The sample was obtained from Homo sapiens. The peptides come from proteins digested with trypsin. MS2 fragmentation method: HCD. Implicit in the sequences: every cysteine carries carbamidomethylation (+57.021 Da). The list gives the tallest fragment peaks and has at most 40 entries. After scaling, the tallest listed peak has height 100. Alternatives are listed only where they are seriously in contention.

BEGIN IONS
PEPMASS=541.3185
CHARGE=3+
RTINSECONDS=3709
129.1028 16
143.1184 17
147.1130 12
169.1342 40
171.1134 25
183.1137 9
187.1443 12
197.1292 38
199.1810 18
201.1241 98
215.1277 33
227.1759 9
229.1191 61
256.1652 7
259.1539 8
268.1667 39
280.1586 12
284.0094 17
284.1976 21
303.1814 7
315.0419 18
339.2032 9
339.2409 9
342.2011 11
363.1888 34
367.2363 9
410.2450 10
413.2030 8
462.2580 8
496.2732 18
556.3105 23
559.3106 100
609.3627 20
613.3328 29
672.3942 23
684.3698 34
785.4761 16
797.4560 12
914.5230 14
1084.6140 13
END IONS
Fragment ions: 147.1130 [y1 +K], 363.1888 [y3 +SE], 462.2580 [y4 +V], 559.3106 [y5 +P], 280.1586 [y5++], 672.3942 [y6 +L], 785.4761 [y7 +I], 914.5230 [y8 +E], 229.1191 [b2 +DL], 342.2011 [b3 +L], 609.3627 [b6 +PVA], 129.1028 [y1-H2O], 201.1241 [a2], 143.1184 [internal VA-CO], 169.1342 [internal PV-CO], 171.1134 [internal VA], 197.1292 [internal PV], 199.1810 [internal LL-CO], 227.1759 [internal LL], 268.1667 [internal PVA], 367.2363 [internal PVAV], 413.2030 [internal PVSE]
Call: DLLPVAVEILPVSEK
Probability: 99%
Not ruled out: none close
PTMs: none | Formula: C75H128N16O23 | Calculated monoisotopic mass: 1620.9338 Da | Backbone bonds with an ion: 10 of 14 | Protein match: Helicase SRCAP (SRCAP, Q6ZRS2) | Organism: Homo sapiens | Residues the ladder does not order: D1-L2, P4-A6, S13-E14